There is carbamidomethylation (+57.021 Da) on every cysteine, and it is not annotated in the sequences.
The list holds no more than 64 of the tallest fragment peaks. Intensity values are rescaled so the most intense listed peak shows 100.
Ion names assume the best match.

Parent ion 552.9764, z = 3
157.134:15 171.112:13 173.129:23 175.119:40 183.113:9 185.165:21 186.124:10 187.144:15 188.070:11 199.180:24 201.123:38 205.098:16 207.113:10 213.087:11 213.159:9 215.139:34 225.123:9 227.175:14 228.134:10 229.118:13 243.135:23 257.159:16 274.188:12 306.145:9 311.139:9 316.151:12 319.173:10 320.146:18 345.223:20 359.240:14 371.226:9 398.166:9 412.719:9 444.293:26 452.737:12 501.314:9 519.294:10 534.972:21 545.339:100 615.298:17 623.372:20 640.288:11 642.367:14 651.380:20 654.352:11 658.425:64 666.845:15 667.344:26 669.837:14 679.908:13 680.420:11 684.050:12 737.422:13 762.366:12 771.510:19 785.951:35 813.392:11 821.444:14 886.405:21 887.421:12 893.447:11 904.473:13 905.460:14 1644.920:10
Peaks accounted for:
- 175.119: y1
- 274.188: y2
- 345.223: y3
- 444.293: y4
- 545.339: y5
- 658.425: y6
- 771.510: y7
- 229.118: b2
- 257.159: y2-NH3
- 201.123: a2
- 371.226: internal TVAV
Leading candidate: EVLEASGAEIITVAVR [secure, 99%]
Modifications: none | Formula: C72H125N19O25 | Calculated monoisotopic mass: 1655.9094 Da | Error: -1.2 ppm | Explained intensity: 32% | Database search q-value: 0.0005 | Protein: Thiazole synthase (thiG, O67926) | Residues: 39-54 | Organism: Aquifex aeolicus | Measured neutral mass: 1655.907 Da

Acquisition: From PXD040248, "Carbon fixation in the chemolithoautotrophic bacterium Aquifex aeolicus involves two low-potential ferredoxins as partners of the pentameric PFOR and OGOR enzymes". The sample material stems from Aquifex aeolicus. Experimental condition: strain: VF5; material: cells; medium: SME mineral medium with H2/CO2 and thiosulfate; time: late exponential phase; extract: soluble fraction. Cleaved with trypsin. Spectra were acquired by HCD fragmentation; the instrument was Q Exactive.